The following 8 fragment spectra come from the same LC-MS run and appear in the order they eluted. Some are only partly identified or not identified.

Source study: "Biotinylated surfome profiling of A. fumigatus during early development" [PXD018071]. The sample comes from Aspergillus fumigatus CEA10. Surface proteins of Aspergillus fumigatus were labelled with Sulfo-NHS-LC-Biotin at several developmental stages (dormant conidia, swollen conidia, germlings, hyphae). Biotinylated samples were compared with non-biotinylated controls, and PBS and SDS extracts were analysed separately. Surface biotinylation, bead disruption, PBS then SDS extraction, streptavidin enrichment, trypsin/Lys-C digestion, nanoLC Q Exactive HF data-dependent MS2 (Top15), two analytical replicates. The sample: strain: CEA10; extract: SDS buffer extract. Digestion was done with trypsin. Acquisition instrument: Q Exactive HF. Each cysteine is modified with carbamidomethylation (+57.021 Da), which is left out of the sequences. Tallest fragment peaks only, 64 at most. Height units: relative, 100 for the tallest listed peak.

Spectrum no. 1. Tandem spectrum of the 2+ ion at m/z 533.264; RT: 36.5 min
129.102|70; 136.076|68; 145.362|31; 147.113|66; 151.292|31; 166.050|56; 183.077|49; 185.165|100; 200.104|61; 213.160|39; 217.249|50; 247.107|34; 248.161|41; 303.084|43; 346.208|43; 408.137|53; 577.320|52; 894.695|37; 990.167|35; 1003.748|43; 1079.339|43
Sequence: no peptide assigned
Neutral mass: 1064.513 Da

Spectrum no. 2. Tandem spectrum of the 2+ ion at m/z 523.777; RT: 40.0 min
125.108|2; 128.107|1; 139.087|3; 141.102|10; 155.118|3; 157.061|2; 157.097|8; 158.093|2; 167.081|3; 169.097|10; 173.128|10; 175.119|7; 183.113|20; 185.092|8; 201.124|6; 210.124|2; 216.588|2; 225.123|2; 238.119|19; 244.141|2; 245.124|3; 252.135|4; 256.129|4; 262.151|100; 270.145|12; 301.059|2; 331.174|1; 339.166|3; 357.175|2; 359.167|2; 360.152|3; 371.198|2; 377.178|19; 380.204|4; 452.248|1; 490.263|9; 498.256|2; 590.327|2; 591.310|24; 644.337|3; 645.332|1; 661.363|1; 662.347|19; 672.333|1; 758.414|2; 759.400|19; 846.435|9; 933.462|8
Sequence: SLQELVDSR
P(correct): 0.60
Neutral mass: 1045.539 Da
Peaks accounted for: 262.151 -> y2, 183.113 -> b2-H2O, 377.178 -> y3, 173.128 -> a2, 846.435 -> y7, 175.119 -> y1, 201.124 -> b2, 245.124 -> y2-NH3, 360.152 -> y3-NH3, 359.167 -> y3-H2O, 158.093 -> y1-NH3, 244.141 -> y2-H2O

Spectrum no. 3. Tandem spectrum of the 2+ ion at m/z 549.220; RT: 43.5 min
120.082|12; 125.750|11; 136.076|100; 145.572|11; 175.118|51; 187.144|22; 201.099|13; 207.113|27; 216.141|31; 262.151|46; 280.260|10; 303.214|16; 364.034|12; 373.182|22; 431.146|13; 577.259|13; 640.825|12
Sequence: no confident match
Neutral mass: 1096.425 Da

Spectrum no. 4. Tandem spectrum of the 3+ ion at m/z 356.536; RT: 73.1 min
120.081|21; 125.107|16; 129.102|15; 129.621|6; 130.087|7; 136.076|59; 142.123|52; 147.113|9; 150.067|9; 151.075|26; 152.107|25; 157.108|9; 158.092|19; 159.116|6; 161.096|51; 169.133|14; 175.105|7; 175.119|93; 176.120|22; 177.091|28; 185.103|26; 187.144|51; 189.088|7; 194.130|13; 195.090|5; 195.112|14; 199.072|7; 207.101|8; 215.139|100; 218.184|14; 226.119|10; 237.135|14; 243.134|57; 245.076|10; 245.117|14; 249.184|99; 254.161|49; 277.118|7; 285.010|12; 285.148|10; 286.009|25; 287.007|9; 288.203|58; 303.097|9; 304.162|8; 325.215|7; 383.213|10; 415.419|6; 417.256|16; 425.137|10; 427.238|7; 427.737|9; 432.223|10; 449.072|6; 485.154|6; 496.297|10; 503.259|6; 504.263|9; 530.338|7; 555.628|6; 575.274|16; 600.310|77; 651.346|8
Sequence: LTPRPAGAER
P(correct): 0.85
Chemical formula: C45H78N16O14
Matched intensity: 30%
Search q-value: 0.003
Neutral mass: 1066.586 Da
Residues whose order the peaks leave open: L1-T2, P3-R4, G7-A8
Peaks accounted for: 215.139 -> b2, 175.119 -> y1, 600.310 -> y6, 187.144 -> a2, 176.120 -> y1 M+1, 158.092 -> y1-NH3, 226.119 -> PAG internal, 432.223 -> y4, 157.108 -> y1-H2O, 304.162 -> y2, 427.238 -> y8²⁺, 503.259 -> y5

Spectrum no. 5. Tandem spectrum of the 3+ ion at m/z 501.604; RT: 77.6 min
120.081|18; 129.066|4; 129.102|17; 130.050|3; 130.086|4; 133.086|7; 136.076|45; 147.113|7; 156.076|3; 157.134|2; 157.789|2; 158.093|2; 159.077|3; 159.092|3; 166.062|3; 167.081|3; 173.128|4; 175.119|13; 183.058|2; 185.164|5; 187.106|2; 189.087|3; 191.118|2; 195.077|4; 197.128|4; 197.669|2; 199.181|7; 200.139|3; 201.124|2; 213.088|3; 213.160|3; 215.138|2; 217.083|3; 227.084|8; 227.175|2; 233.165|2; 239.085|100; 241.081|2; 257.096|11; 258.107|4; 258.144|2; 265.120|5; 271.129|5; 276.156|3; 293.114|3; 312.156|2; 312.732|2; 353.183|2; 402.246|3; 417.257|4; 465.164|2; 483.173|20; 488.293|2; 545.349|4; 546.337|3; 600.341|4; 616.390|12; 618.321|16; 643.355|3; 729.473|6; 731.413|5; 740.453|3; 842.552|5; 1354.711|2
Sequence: (-17.03)-QEYEQLIAKNRK
P(correct): 0.95
Chemical formula: C66H107N19O21
Matched intensity: 25%
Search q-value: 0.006
Neutral mass: 1501.790 Da
Residues whose order the peaks leave open: Q1-E2, Y3-Q5, N10-R11
Peaks accounted for: 136.076 -> immonium Y, 129.102 -> y1-H2O, 616.390 -> y5, 147.113 -> y1, 729.473 -> y6, 842.552 -> y7, 130.086 -> y1-NH3, 417.257 -> y3, 545.349 -> y4, 213.088 -> a2, 241.081 -> b2

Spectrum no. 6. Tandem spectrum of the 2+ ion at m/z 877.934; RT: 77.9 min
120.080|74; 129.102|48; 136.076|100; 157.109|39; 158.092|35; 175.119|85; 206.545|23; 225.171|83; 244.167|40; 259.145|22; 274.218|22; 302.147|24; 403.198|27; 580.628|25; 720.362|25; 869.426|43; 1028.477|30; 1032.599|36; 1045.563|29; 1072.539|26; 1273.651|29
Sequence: unknown
Neutral mass: 1753.853 Da

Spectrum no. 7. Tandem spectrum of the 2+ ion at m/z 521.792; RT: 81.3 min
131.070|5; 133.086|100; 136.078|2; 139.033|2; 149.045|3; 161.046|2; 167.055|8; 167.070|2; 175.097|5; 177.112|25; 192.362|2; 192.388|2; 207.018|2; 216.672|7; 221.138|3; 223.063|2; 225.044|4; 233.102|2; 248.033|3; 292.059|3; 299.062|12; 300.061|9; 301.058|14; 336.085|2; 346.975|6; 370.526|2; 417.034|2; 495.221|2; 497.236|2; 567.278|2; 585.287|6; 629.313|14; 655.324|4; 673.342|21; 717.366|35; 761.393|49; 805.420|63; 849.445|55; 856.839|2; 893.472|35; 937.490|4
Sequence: none found
Neutral mass: 1041.569 Da

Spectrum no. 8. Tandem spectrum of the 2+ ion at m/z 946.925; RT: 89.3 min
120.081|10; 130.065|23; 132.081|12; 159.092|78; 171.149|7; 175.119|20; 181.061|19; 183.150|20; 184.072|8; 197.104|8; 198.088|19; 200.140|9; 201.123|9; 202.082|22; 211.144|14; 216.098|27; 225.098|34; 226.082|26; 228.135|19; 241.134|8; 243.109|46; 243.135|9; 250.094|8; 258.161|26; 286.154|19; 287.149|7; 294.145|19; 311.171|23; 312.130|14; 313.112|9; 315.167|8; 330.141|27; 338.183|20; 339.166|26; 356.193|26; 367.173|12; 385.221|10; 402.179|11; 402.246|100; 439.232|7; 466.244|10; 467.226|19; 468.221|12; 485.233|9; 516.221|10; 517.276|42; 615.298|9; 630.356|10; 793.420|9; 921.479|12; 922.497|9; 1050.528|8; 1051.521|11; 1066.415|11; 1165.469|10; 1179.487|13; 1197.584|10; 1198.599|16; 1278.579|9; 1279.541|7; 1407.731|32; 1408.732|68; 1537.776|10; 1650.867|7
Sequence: none found
Neutral mass: 1891.835 Da